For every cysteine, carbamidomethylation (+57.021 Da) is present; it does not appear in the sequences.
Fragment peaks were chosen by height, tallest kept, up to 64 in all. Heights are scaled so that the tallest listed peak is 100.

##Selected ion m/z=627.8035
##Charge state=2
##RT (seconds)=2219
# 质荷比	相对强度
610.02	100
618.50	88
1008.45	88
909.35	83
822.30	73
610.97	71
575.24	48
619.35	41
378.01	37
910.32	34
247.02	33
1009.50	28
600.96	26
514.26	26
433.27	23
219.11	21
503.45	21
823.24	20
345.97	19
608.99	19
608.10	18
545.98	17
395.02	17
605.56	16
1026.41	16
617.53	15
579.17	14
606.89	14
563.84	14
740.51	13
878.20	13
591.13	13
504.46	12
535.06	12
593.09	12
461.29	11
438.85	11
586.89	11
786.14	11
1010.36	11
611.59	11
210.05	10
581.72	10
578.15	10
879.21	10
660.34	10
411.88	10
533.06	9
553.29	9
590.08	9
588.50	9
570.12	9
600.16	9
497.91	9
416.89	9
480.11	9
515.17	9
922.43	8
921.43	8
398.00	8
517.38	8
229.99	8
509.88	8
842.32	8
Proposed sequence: VFVSPDYNEGK (confident, 98%)
Chemical formula: C57H83N13O19; Precursor mass error: -0.3 ppm; Backbone bonds with an ion: 5 of 10; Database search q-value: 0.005; Measured neutral mass: 1253.592 Da
What each peak is:
219.11,a2
247.02,b2
345.97,b3
411.88,y7 2+
433.27,b4
610.02,y5
618.50,prec-H2O 2+
822.30,y7
823.24,y7 M+1
909.35,y8
910.32,y8 M+1
922.43,b8
1008.45,y9
1009.50,y9 M+1

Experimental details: Digested with trypsin. The spectra were recorded with CID fragmentation. Fragment masses are of low resolution, good to about 0.5 m/z.